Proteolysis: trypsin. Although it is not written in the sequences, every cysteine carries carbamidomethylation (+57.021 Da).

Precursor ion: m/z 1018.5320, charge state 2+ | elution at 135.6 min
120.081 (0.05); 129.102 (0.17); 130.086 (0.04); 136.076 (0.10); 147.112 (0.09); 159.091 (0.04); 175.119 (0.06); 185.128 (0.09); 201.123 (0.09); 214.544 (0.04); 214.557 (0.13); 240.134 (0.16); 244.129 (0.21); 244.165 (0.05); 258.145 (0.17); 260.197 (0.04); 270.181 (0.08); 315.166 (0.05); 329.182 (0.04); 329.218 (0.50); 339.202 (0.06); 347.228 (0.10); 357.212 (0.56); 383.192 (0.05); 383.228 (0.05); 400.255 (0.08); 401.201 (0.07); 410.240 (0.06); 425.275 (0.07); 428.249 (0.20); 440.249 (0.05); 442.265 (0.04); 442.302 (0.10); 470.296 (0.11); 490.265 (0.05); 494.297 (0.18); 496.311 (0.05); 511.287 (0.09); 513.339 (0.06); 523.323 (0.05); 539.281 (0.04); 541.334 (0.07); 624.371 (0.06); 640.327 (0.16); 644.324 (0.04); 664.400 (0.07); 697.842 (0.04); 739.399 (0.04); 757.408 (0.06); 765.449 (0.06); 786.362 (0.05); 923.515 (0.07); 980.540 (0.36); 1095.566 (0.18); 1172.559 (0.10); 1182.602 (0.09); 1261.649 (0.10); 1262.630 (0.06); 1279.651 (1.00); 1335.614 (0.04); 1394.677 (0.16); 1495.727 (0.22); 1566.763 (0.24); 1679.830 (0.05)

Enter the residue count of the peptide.
21 amino acid residues.

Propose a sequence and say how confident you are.
  LSGVIATDPSN(+0.98)GGTTGIFSLK - near certain, 99%

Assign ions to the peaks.
y1 = 147.112; y2 = 260.197; y3 = 347.228; y4 = 494.297; y6 = 664.400; y7 = 765.449; y9 = 923.515; y10 = 980.540; y11 = 1095.566; y12 = 1182.602; y13 = 1279.651; y13^2+ = 640.327; y14 = 1394.677; y14^2+ = 697.842; y15 = 1495.727; y16 = 1566.763; b2 = 201.123; b3 = 258.145; b4 = 357.212; b5 = 470.296; b6 = 541.334; b8 = 757.408; y1-H2O = 129.102; y1-NH3 = 130.086; y3-H2O = 329.218; y11-H2O^2+ = 539.281; y13-H2O = 1261.649; y13-NH3 = 1262.630; b3-H2O = 240.134; b4-H2O = 339.202; b6-H2O = 523.323; b7-H2O = 624.371; b8-H2O = 739.399; a5 = 442.302; a6 = 513.339; int. IA = 185.128; int. SGV = 244.129; int. GVI = 270.181; int. IATD = 401.201; Imm-F = 120.081

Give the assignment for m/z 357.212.
m/z 357.212 is b4: the first 4 residues (LSGV), charge 1+.